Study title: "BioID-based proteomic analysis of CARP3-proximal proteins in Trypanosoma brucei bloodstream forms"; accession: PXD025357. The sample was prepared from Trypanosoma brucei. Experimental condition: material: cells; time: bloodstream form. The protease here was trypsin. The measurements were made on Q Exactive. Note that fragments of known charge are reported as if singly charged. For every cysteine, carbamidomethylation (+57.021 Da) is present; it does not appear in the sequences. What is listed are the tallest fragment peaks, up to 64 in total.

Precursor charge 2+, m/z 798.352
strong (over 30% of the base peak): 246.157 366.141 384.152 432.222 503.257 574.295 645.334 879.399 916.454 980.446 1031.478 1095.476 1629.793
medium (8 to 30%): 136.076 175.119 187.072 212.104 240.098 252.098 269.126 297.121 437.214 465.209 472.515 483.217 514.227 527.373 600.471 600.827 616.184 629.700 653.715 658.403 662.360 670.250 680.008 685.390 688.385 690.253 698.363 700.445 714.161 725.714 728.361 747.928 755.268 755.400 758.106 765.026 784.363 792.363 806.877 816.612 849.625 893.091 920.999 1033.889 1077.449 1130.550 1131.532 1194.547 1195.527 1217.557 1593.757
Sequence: EGAGSVDTSM(ox)AAAGEAR
How sure: 99%
Next best: nothing close
Calculated mass: 1594.6893 Da | Bond coverage: 12 of 16 | From protein: Intraflagellar transport protein 43 (30M24.315, Q586Q5)
Interpreted peaks:
| m/z | ion |
|---|---|
| 175.12 | y1 +R |
| 246.16 | y2 +A |
| 432.22 | y4 +GE |
| 503.26 | y5 +A |
| 574.30 | y6 +A |
| 645.33 | y7 +A |
| 792.36 | y8 +M(ox) |
| 879.40 | y9 +S |
| 980.45 | y10 +T |
| 1095.48 | y11 +D |
| 1194.55 | y12 +V |
| 187.07 | b2 +EG |
| 916.45 | y10-CH4SO |
| 1031.48 | y11-CH4SO |
| 1130.55 | y12-CH4SO |
| 240.10 | b3-H2O |
| 297.12 | b4-H2O |
| 384.15 | b5-H2O |
| 483.22 | b6-H2O |